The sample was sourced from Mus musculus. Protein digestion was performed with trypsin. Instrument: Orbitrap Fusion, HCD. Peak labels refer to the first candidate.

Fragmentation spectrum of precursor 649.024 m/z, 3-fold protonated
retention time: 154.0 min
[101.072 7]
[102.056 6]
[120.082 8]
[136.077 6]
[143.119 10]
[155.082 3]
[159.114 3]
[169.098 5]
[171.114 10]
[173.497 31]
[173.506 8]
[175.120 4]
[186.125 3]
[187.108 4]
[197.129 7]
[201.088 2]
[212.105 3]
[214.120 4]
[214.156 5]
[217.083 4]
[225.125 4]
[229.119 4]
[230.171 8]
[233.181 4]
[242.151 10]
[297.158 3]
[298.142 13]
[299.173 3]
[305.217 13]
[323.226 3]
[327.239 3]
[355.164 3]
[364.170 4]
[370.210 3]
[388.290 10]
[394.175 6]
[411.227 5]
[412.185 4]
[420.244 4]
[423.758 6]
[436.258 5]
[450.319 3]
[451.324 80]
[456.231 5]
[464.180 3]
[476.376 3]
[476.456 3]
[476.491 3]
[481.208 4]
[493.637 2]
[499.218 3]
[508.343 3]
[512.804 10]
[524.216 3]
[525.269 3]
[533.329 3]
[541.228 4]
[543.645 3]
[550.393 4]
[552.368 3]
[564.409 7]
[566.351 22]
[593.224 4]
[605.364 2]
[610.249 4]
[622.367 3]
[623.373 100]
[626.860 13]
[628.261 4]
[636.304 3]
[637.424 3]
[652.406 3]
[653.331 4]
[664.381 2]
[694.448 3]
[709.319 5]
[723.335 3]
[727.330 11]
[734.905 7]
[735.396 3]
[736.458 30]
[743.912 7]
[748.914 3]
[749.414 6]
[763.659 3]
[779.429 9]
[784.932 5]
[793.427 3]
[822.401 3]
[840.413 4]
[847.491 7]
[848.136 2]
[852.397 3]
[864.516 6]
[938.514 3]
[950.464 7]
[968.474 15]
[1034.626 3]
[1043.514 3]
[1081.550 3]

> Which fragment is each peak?
y3 = 623.37; y1 = 451.32; y4 = 736.46; y2 = 566.35; b11 = 968.47; b3-H2O = 298.14; intact tag = 305.22; b8 = 727.33; internal-GL = 171.11; internal-GL-CO = 143.12; internal-LQ = 242.15; imm Q = 101.07; b11-H2O = 950.46; y5-NH3 = 847.49; y5-H2O++ = 423.76; y5 = 864.52; imm E = 102.06; internal-PAEI = 411.23; internal-LQ-CO = 214.16; b8-H2O = 709.32; b2-H2O = 169.10; b2 = 187.11; b9 = 840.41; b5-H2O = 412.19; internal-SE = 217.08; internal-GLQ = 299.17; internal-AGLQ = 370.21; a2 = 159.11; b12 = 1081.55; b9-H2O = 822.40; internal-GP = 155.08; y7 = 1034.63; internal-GGP = 212.11; b4-H2O = 355.16; internal-AE = 201.09; y3-H2O = 605.36

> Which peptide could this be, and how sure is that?
VSEGGPAEIAGLQIGDK[TMTpro]
Est. probability: 0.99